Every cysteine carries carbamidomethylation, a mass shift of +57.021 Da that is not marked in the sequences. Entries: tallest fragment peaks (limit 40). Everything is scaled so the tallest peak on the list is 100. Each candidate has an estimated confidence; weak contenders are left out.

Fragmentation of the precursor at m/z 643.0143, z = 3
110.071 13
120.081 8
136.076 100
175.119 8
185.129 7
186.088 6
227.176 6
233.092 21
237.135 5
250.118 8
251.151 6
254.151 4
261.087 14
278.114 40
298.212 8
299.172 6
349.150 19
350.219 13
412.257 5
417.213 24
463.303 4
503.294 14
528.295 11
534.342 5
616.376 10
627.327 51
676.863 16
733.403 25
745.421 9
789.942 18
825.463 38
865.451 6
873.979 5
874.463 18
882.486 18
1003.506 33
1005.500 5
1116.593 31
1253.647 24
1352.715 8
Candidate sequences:
- YNAILVHLEEELTNLR | very strong
Modified residues: none
Chemical formula: C86H139N23O27
Theoretical neutral mass: 1926.0211 Da
Share of listed intensity explained: 87%
Observed mass: 1926.021 Da
Order taken from the database: T13-L15
Explained peaks: 175.119 y1; 503.294 y4; 616.376 y5; 745.421 y6; 874.463 y7; 1003.506 y8; 1116.593 y9; 1253.647 y10; 627.327 y10 2+; 1352.715 y11; 676.863 y11 2+; 733.403 y12 2+; 789.942 y13 2+; 825.463 y14 2+; 882.486 y15 2+; 278.114 b2; 349.150 b3; 873.979 y15-NH3 2+; 261.087 b2-NH3; 250.118 a2; 185.129 internal AI; 186.088 internal NA; 227.176 internal IL; 237.135 internal VH; 251.151 internal HL; 298.212 internal AIL; 299.172 internal NAI; 350.219 internal LVH; 412.257 internal NAIL; 463.303 internal ILVH; 110.071 imm(H); 136.076 imm(Y)

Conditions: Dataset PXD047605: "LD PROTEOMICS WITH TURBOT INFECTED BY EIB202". The sample material stems from Scophthalmus maximus. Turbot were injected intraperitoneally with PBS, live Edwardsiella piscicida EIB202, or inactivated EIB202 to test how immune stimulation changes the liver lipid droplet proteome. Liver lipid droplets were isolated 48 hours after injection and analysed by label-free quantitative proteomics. Recorded for this sample: material: liver lipid droplets; time: 48 hours post-injection; treatment: PBS injection (control). Digestion protease: trypsin. Acquisition: HCD on Q Exactive HF.